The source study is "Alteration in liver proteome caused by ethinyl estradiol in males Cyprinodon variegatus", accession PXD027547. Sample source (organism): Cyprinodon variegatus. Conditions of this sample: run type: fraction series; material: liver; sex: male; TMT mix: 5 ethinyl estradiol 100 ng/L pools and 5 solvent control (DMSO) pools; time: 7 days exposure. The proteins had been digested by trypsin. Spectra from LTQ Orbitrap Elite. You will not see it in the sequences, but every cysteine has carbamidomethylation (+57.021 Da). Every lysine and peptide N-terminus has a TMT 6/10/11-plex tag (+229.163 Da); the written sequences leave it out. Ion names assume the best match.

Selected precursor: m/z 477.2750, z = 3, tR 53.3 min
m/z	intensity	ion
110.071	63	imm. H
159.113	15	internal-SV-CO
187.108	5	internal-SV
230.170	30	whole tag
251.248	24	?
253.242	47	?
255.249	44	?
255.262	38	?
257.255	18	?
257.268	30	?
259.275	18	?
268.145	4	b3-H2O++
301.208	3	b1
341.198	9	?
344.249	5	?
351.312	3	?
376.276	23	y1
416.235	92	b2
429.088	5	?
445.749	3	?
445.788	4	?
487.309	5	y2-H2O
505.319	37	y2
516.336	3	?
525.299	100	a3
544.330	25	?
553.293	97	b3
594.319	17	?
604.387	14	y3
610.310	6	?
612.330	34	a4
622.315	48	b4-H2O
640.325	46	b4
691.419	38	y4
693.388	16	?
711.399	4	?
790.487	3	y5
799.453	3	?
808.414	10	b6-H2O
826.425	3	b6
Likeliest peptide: ADHSVSVEK
Chance of being right: 0.99
Elemental formula: C56[13C]8H106N14[15N]2O20; Mass error: +3.7 ppm; Bonds covered: 8 of 8; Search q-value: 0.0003; Protein match: 14 kDa phosphohistidine phosphatase (A0A3Q2DMU8); Residues: 118-126; Organism: Cyprinodon variegatus; Observed mass: 1428.803 Da